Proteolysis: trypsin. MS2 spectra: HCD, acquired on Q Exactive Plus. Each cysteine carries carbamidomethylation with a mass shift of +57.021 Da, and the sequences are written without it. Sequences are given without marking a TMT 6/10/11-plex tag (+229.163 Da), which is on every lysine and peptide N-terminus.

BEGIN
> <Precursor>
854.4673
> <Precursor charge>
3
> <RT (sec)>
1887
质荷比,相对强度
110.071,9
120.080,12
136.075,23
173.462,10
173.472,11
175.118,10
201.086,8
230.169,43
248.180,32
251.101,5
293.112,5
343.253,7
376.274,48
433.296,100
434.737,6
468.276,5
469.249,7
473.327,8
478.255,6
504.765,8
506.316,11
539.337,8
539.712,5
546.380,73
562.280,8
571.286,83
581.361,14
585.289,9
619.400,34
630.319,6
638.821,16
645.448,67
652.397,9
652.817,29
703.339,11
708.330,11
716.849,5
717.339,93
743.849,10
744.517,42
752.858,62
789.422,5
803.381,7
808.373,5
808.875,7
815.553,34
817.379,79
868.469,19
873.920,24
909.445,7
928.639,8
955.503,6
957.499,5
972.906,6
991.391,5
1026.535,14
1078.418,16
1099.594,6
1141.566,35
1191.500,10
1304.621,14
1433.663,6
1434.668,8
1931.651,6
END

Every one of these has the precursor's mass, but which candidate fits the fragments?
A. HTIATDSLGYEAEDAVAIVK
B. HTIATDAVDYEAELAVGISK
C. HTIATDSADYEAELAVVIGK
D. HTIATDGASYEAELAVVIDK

(C)

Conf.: confident, 99%
Labelled peaks:
immonium H: 110.07
immonium Y: 136.08
EA internal: 201.09
whole tag: 230.17
YE internal: 293.11
y1: 376.27
y2: 433.30
b6++: 434.74
b2: 468.28
b7-H2O++: 469.25
b7++: 478.26
b8-H2O++: 504.77
y3: 546.38
b9-H2O++: 562.28
b9++: 571.29
b3: 581.36
y4: 645.45
b4: 652.40
b10++: 652.82
b11-H2O++: 708.33
b11++: 717.34
b12-H2O++: 743.85
y5: 744.52
b12++: 752.86
b13-H2O++: 808.37
b13-H2O++ iso1: 808.88
y6: 815.55
b13++: 817.38
b6: 868.47
b14++: 873.92
b15++: 909.45
y7: 928.64
b7: 955.50
b8: 1026.54
b9: 1141.57
b10: 1304.62
b11: 1433.66
b11 iso1: 1434.67